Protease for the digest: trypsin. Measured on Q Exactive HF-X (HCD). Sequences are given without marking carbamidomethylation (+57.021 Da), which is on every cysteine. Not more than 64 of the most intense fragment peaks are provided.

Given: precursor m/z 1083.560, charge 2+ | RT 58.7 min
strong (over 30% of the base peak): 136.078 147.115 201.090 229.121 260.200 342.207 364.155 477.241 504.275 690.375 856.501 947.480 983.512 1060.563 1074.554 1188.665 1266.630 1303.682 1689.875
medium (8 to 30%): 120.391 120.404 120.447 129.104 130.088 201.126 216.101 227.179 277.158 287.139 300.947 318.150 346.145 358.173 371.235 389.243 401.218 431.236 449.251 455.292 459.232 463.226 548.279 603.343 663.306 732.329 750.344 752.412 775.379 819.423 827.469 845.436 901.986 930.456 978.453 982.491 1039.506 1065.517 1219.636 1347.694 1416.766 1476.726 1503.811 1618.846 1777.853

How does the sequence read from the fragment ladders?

Converting the precursor at m/z 1083.560 (2+) to neutral mass gives 2165.105 Da.

y ladder, starting at 19.018 for water plus a proton, read from the C-terminus:
y1 147.115: +128.097 = K
y2 260.200: +113.085 = L/I
y3 389.243: +129.043 = E
y4 504.275: +115.032 = D
y5 603.343: +99.068 = V
y6 690.375: +87.032 = S
y7 819.423: +129.048 = E
y8 947.480: +128.057 = Q
y9 1060.563: +113.083 = L/I
y10 1188.665: +128.102 = K
y11 1303.682: +115.017 = D
y12 1416.766: +113.084 = L/I
y13 1503.811: +87.045 = S
y14 1618.846: +115.035 = D
y15 1689.875: +71.029 = A
What is left from the last y ion to MH+: 476.24 = an unread stretch

Stepping through the b ions from the N-terminus, beginning from a proton (1.007):
b2 201.090: +200.083 = a gap that may be A + E (this step gives no order)
b3 364.155: +163.065 = Y
b4 477.241: +113.086 = L/I
b5 548.279: +71.038 = A
b6 663.306: +115.027 = D
b7 750.344: +87.038 = S
b9 978.453: +228.109 = a gap that may be D + L/I, or E + V, or M + P (this step gives no order)
b11 1219.636: +241.183 = a gap that may be K + L/I (this step gives no order)
b12 1347.694: +128.058 = Q
b13 1476.726: +129.032 = E
b ion 1777.853: +301.127 = an unread stretch
Gap between the last b ion and the whole peptide (MH+, less water): 370.25 = an unread stretch

Result: [200.083 Da]YLADSLDKLQESVDELK, incomplete where a mass is shown. L = Leu or Ile.

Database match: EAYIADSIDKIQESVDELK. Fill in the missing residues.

- EA: calculated 200.080, observed 200.083
The whole peptide comes to 2165.074 Da, against 2165.105 measured.

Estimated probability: 99%
Interpreted peaks: {"y1-H2O": 129.104, "y1-NH3": 130.088, "imm. Y": 136.078, "y1": 147.115, "b2": 201.090, "internal SI": 201.126, "internal ID": 229.121, "y2": 260.200, "internal YI": 277.158, "b3-H2O": 346.145, "b3": 364.155, "y3-H2O": 371.235, "y3": 389.243, "b4-H2O": 459.232, "internal YIAD": 463.226, "b4": 477.241, "y4": 504.275, "b5": 548.279, "y5": 603.343, "b6": 663.306, "y6": 690.375, "b7-H2O": 732.329, "b7": 750.344, "y13(2+)": 752.412, "y7": 819.423, "y15(2+)": 845.436, "y16(2+)": 901.986, "y8-NH3": 930.456, "y8": 947.480, "b9": 978.453, "y17(2+)": 983.512, "y9": 1060.563, "precursor-H2O(2+)": 1074.554, "y10": 1188.665, "b11": 1219.636, "y11": 1303.682, "b12": 1347.694, "y12": 1416.766, "b13": 1476.726, "y13": 1503.811, "y14": 1618.846, "y15": 1689.875, "b16": 1777.853}